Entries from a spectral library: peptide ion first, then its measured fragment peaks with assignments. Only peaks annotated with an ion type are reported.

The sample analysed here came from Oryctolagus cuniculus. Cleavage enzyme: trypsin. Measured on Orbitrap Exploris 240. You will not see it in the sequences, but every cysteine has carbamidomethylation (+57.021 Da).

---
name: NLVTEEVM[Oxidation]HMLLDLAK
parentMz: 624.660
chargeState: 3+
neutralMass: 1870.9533
ms2:
  110.071: 15  # imm H
  129.102: 29  # y_1-18
  130.086: 19  # y_1-17
  147.113: 40  # y_1
  200.139: 100  # a_2
  201.121: 13  # y_2-17
  203.104: 7  # int. TE-28
  218.150: 18  # y_2
  228.135: 31  # b_2
  231.097: 12  # int. TE
  327.203: 10  # b_3
  331.237: 12  # y_3
  360.141: 9  # int. TEE
  446.262: 8  # y_4
  672.431: 8  # y_6
  803.471: 10  # y_7
  940.528: 11  # y_8
  1023.572: 8  # y_9-64
  1087.565: 9  # y_9
Match confidence: high